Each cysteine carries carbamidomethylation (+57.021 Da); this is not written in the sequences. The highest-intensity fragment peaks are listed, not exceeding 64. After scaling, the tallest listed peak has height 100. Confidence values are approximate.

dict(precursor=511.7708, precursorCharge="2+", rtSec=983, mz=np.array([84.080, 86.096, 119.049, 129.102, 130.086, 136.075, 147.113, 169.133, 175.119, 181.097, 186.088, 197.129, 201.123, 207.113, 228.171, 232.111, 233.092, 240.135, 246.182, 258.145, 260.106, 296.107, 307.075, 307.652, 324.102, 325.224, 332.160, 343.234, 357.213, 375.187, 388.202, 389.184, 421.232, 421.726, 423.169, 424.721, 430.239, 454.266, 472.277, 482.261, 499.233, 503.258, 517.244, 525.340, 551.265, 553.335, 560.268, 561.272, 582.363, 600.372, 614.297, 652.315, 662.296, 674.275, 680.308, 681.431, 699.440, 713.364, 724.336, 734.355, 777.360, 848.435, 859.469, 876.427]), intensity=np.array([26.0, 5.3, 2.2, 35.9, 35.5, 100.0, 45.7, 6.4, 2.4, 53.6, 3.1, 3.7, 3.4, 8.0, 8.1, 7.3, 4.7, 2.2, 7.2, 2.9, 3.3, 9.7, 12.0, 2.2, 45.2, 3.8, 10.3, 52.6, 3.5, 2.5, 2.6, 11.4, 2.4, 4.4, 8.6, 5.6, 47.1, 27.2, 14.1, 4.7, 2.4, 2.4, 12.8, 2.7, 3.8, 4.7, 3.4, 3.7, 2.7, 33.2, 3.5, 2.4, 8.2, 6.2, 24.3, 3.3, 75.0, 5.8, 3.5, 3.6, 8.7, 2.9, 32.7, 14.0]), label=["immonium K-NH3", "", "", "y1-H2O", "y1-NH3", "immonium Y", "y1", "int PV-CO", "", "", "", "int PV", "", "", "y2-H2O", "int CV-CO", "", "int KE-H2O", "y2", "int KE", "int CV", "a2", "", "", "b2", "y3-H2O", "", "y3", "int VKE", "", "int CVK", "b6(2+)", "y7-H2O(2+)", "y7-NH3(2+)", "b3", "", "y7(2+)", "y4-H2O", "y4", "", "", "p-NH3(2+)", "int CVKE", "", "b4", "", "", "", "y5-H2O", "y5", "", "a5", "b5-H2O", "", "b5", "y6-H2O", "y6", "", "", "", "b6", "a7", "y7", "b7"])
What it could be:
1. YCVKEPVK (prob. 99%)
Modifications: only the fixed ones; Intensity explained: 82%; Bond coverage: 7 of 7; Protein match: Plastid-lipid-associated protein 8 (KIW84_060874, A0A9D4W436); Protein's organism: Pisum sativum; Precursor neutral mass: 1021.527 Da; Order taken from the database: none

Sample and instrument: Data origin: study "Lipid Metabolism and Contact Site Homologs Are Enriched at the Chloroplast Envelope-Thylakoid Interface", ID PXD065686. The origin of the sample is Lathyrus oleraceus. The sample: material: chloroplast membrane fraction; extract: sucrose gradient membrane fraction, in-gel tryptic digest. Peptides were generated by digestion with trypsin. The measurements were made on Orbitrap Eclipse.